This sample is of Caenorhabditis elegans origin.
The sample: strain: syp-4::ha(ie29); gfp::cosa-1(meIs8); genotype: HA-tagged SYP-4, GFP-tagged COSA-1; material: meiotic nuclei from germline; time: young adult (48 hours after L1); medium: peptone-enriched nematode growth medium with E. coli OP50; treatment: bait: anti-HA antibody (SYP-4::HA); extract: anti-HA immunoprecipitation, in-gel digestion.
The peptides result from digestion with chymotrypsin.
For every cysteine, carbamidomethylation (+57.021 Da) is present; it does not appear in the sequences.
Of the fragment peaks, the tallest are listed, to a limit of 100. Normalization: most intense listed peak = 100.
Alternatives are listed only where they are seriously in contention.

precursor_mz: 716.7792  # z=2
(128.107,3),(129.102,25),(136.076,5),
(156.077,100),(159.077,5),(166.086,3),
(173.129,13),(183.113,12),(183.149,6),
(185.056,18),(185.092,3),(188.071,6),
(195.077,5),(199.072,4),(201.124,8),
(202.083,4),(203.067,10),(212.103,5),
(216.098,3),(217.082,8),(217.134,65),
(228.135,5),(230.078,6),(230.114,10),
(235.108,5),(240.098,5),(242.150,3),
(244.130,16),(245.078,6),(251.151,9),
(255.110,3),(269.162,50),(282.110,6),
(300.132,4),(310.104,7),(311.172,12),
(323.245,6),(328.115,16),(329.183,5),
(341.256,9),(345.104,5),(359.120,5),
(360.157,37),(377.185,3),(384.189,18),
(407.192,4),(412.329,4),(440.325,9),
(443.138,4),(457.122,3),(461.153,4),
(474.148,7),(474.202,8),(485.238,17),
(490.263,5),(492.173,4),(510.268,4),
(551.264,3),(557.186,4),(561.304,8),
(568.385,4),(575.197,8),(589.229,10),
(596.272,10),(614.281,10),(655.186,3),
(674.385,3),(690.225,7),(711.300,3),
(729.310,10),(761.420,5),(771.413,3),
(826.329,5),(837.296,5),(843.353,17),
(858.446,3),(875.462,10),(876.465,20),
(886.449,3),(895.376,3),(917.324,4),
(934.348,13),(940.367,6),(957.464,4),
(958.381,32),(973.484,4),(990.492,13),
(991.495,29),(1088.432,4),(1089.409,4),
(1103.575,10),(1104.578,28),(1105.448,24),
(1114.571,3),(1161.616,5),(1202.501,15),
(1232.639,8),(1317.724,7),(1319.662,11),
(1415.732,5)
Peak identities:
156.077 → y1 +H
269.162 → y2 +L
384.189 → y3 +D
485.238 → y4 +T
614.281 → y5 +E
729.310 → y6 +D
843.353 → y7 +N
958.381 → y8 +D
1105.448 → y9 +F
1202.501 → y10 +P
328.115 → b3 +DDP
251.151 → y2-H2O
596.272 → y5-H2O
711.300 → y6-H2O
826.329 → y7-NH3
940.367 → y8-H2O
310.104 → b3-H2O
203.067 → a2
345.104 → internal DND
359.120 → internal NDE
360.157 → internal DPF
461.153 → internal DETD
474.148 → internal DNDE
474.202 → internal PFDN
492.173 → internal FDND
589.229 → internal PFDND
Putative peptide: DDPFDNDETDLH [confident]
PTMs: none
Calculated mass: 1431.5426 Da
Precursor mass error: +0.8 ppm
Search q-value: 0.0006
Protein match: Uncharacterized protein T20B12.3 (T20B12.3, P41843)
Organism: Caenorhabditis elegans
Observed mass: 1431.544 Da
Cleavage: one end was not made by the enzyme
Residues whose order the peaks leave open: none